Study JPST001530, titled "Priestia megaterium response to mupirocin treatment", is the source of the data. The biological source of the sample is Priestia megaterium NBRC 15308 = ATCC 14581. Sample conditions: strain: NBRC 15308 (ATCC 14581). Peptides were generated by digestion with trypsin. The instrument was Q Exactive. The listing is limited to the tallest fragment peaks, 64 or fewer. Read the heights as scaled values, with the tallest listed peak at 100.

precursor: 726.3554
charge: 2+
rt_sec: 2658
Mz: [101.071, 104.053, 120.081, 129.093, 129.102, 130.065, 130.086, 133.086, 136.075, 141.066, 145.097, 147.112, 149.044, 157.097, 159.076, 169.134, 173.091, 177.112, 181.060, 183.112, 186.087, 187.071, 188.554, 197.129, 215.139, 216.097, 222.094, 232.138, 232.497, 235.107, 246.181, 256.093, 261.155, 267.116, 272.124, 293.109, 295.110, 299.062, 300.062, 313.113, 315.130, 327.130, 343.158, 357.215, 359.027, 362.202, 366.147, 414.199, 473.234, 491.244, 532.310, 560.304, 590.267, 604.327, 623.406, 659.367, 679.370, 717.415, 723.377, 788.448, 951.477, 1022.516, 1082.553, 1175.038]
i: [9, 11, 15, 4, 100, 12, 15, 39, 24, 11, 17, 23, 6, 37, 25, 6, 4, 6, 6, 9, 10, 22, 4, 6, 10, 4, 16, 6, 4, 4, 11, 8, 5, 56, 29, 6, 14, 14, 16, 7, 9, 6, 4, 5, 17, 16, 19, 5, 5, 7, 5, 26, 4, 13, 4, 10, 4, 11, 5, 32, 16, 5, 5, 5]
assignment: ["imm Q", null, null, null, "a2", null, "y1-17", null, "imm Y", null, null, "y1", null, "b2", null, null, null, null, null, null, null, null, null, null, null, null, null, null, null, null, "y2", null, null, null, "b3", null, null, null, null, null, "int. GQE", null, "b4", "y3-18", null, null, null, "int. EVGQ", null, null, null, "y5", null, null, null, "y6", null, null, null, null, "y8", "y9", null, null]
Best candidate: GVDASAYEVGQEVK [0.99]
PTMs: none | Chemical formula: C62H98N16O24 | Share of listed intensity explained: 38% | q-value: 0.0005 | Protein match: Large ribosomal subunit protein uL3 (rplC, A0A0B6A998) | Organism: Priestia megaterium | Observed mass: 1450.696 Da